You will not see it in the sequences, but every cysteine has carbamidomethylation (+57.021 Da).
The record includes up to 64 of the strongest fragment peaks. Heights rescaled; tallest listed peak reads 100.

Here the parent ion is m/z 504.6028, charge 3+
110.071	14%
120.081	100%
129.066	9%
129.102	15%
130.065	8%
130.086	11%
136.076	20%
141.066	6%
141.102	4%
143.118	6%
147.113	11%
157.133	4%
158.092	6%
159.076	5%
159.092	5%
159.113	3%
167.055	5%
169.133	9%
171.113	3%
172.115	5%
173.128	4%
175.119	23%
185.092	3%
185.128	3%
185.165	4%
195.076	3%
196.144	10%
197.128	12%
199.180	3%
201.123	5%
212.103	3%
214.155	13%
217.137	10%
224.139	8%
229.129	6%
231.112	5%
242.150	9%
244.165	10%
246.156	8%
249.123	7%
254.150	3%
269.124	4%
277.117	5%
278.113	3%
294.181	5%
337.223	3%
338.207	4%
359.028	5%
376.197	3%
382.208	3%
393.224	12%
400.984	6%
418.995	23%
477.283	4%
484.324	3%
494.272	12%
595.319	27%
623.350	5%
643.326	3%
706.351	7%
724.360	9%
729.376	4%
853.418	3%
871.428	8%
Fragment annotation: immonium F at 120.081, y5 at 595.319, y1 at 175.119, a2 at 214.155, y3 at 393.224, y4 at 494.272, b2 at 242.150, y6 at 724.360, y2 at 246.156, y7 at 871.428, b2-H2O at 224.139, y6-H2O at 706.351, internal TF at 249.123, y1-NH3 at 158.092, y2-NH3 at 229.129, internal GT-H2O at 141.066, internal IG-CO at 143.118, internal TF-H2O at 231.112, b6-H2O at 623.350, internal FE at 277.117, internal GT at 159.076, b3-NH3 at 338.207, internal IG at 171.113, y3-NH3 at 376.197, b3-H2O at 337.223, y7-H2O at 853.418
Assignment: QIIGTQFETTFAR
Est. probability: 99%
Mods: none
Theoretical neutral mass: 1510.7780 Da
Intensity explained: 54%
Stretches of unproven order: Q1-I2, I3-Q6

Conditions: Digested with trypsin. Mass spectrometer Q Exactive, fragmentation HCD.